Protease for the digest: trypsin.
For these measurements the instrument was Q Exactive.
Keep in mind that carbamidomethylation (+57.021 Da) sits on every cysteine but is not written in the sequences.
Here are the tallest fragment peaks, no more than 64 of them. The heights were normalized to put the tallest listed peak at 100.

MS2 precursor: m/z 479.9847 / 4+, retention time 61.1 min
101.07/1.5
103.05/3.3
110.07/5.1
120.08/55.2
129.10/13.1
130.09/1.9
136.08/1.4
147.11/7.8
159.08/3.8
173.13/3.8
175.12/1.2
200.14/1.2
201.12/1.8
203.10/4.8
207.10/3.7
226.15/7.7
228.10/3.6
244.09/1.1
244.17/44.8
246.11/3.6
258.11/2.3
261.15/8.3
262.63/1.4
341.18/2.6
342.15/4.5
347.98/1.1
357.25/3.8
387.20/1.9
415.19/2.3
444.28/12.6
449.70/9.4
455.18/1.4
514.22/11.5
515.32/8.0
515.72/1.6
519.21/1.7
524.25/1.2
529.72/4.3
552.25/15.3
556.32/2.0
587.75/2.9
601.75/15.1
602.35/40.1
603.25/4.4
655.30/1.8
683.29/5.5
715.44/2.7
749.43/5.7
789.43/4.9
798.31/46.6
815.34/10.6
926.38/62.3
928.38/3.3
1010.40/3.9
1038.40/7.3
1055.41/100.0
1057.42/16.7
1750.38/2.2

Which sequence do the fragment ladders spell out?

The precursor ion at m/z 479.9847 carries charge 4+, so its neutral mass is 1915.910 Da.

y series | from C-terminus | start H2O + H+ (19.018):
y1 147.11: +128.09 = K
y2 244.17: +97.06 = P
y3 357.25: +113.08 = L/I
y4 444.28: +87.03 = S
y5 515.32: +71.04 = A
y6 602.35: +87.03 = S
y7 715.44: +113.09 = L/I
From the last y ion to the intact peptide (MH+): 1201.48 = an unresolved gap

The b ions, taken from the N-terminus, build up from a proton (1.007):
b ion 415.19: +414.18 = an unresolved gap
b ion 552.25: +137.06 = H
b ion 683.29: +131.04 = M
b ion 798.31: +115.02 = D
b ion 926.38: +128.07 = Q
b ion 1055.41: +129.03 = E

The complement of y 715.44 lies 147.07 from b 1055.41: F

These steps get as far as [gap 414.18]HMDQEFLSASLPK, leaving the gaps open. L stands for leucine or isoleucine, which have the same mass.

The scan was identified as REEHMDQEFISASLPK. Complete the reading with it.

REE accounts for the 414.18 gap (calc. 414.186).
Peptide mass: 1915.910 Da (calculated).

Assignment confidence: 99%
Peaks accounted for: b8+ (1055.41), b7+ (926.38), imm F (120.08), b6+ (798.31), y2+ (244.17), y6+ (602.35), b4+ (552.25), b9++ (601.75), y1-H2O+ (129.10), y4+ (444.28), y5+ (515.32), y1+ (147.11), y2-H2O+ (226.15), b8-NH3+ (1038.40), b5+ (683.29), imm H (110.07), b5++ (342.15), internal IS-CO (173.13), internal SA (159.08), y3+ (357.25), internal SAS (246.11), internal SAS-H2O (228.10), y7+ (715.44), internal QE (258.11), b3+ (415.19), y1-NH3+ (130.09), a3+ (387.20), internal IS (201.12), a5+ (655.30), b8-H2O++ (519.21), imm Q (101.07), b7-NH3++ (455.18), internal DQ (244.09)